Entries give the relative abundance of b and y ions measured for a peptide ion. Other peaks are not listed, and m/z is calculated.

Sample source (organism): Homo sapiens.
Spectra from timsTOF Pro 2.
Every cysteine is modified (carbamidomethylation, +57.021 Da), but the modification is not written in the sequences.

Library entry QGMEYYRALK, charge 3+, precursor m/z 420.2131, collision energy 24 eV
407.235	23	y6++
446.170	7	b4
471.756	81	y7++
487.335	87	y4
556.763	100	b9++
650.398	77	y5
813.462	70	y6

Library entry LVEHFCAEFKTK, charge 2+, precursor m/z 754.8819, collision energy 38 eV
376.255	15	y3
479.261	56	b4
523.324	91	y4
626.330	51	b5
652.366	6	y5
723.404	100	y6
857.397	21	b7
883.434	29	y7
986.440	61	b8
1030.503	87	y8
1133.508	26	b9
1167.562	60	y9
1261.603	51	b10
1296.604	37	y10

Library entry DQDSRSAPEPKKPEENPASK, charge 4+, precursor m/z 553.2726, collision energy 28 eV
234.145	85	y2
244.093	50	b2
305.182	56	y3
516.278	25	y5
564.306	100	y10++
612.833	55	y11++
645.320	47	y6
677.354	56	y12++
689.285	48	b6
725.880	76	y13++
760.322	42	b7
761.399	74	y14++
871.416	33	y8
904.924	43	b16++
986.417	35	b9
999.511	24	y9
1224.658	16	y11

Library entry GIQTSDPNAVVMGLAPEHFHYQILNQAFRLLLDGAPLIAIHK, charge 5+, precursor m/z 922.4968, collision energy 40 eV
299.171	50	b3
396.261	83	y7++
400.219	18	b4
460.290	54	y9++
581.377	64	y5
602.278	44	b6
791.514	62	y7
813.374	39	b8
884.411	41	b9
938.562	81	y17++
983.479	6	b10
1034.599	38	y10
1082.548	100	b11
1197.071	5	b22++

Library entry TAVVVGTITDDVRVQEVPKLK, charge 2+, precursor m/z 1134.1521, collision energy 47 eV
371.229	38	b4
485.345	100	y4
628.366	28	b7
713.456	80	y6
940.583	14	y8
1072.552	11	b11
1310.779	19	y11
1426.790	15	b14

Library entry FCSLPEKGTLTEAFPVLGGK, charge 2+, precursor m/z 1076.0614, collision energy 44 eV
374.240	47	y4
473.308	47	y5
508.222	6	b4
570.361	100	y6
917.509	27	y9
1018.557	39	y10
1289.710	20	y13

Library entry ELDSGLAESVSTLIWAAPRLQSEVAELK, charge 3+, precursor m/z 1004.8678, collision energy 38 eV
358.161	55	b3
615.298	100	b6
635.362	31	y11++
670.880	70	y12++
686.336	50	b7
799.438	36	y14++
815.378	41	b8
912.523	84	y16++
1056.097	36	y19++
1099.613	56	y20++
1119.592	35	b21++
1164.134	44	y21++
1199.652	71	y22++
1284.705	50	y24++
1328.221	50	y25++
1433.745	31	b27++

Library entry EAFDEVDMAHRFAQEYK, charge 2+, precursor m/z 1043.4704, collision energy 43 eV
567.277	71	y4
638.314	60	y5
806.320	92	b7
941.484	100	y7
1280.620	51	y10
1494.716	37	y12
1519.663	80	b13

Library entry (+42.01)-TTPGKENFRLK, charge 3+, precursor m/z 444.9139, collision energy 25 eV
416.298	28	y3
467.777	19	y7++
496.288	43	y8++
544.814	100	y9++
563.366	28	y4
595.338	28	y10++
677.409	36	y5
806.452	20	y6
991.568	25	y8
1088.621	16	y9

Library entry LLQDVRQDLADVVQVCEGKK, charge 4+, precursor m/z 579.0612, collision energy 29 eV
355.234	54	b3
363.219	40	b6++
424.718	65	y7++
461.272	12	y4
474.253	44	y8++
484.762	52	b8++
523.787	47	y9++
581.300	58	y10++
616.819	44	y11++
621.302	78	y5
634.336	57	b11++
683.870	65	b12++
720.371	100	y6
848.429	49	y7
947.498	17	y8
968.516	28	b8
991.504	10	b17++
1046.566	27	y9
1152.637	18	b10
1161.593	22	y10
1232.630	32	y11
1267.664	10	b11

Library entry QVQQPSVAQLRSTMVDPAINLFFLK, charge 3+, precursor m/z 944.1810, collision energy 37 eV
228.134	51	b2
356.193	49	b3
484.251	70	b4
531.821	73	y9++
638.869	39	y11++
661.862	39	b12++
668.336	66	b6
712.386	46	b13++
767.405	35	b7
777.906	58	b14++
781.461	14	y6
827.441	42	b15++
838.442	20	b8
876.479	72	y15++
884.954	57	b16++
965.582	22	y8
997.051	47	y17++
1032.569	13	y18++
1062.635	36	y9
1082.103	55	y19++
1125.619	44	y20++
1174.146	100	y21++
1177.662	48	y10
1238.175	65	y22++
1276.730	25	y11
1302.204	18	y23++

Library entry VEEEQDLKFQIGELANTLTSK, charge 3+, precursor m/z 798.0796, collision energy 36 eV
229.118	56	b2
335.193	74	y3
448.277	34	y4
487.203	100	b4
488.769	84	y9++
549.324	60	y5
559.772	72	b9++
573.822	43	y11++
615.262	51	b5
623.801	32	b10++
663.367	77	y6
680.343	52	b11++
734.404	47	y7
773.375	65	b13++
775.433	84	y14++
843.373	44	b7
847.488	17	y8
953.518	72	y17++
971.468	53	b8
976.531	16	y9
1018.039	64	y18++
1033.552	58	y10
1082.560	47	y19++
1146.636	42	y11
1147.082	83	y20++
1246.595	34	b10
1421.763	30	y13
1658.827	30	b14

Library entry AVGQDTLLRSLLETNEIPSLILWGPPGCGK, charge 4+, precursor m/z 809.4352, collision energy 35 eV
308.150	74	y6++
356.193	43	b4
429.700	73	y8++
486.242	60	y9++
518.239	71	y5
572.267	43	b6
577.830	56	b11++
599.326	52	y11++
615.292	71	y6
642.842	100	y12++
672.313	92	y7
691.368	85	y13++
698.893	36	b13++
749.417	76	b14++
798.436	32	b8
858.393	51	y8
870.960	96	b16++
927.502	49	b17++
971.477	40	y9
1076.086	52	b20++
1084.561	56	y10
1132.628	33	b21++
1282.210	59	b23++
1381.730	40	y13